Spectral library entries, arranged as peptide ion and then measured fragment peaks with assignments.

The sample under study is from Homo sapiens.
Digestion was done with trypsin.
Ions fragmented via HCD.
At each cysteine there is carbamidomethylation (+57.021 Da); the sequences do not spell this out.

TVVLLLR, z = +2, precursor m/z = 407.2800
110.072/0.02
120.081/0.07
124.081/0.02
128.107/0.05
129.102/0.05
130.086/0.01
133.086/0.15
136.076/0.02
147.113/0.01
155.118/0.01
156.113/0.02
158.092/0.02 y1-17
171.149/0.02
173.129/0.82 a2
175.119/0.12 y1
177.112/0.04
185.165/0.06 int. VL-28
199.181/0.03 int. LL-28
201.123/0.23 b2
213.160/0.07 int. VL
227.175/0.04 int. LL
233.165/0.01
258.145/0.02
271.177/0.06 y2-17
285.135/0.01
288.203/0.04 y2
300.192/0.03 b3
326.244/0.05 int. VLL
384.260/0.04 y3-17
389.240/0.01
401.287/0.16 y3
450.285/0.01
488.306/0.01
497.345/0.02 y4-17
514.371/0.32 y4
596.416/0.02 y5-17
597.346/0.02
613.440/1.00 y5
712.507/0.03 y6
760.413/0.01
Assignment confidence: 99%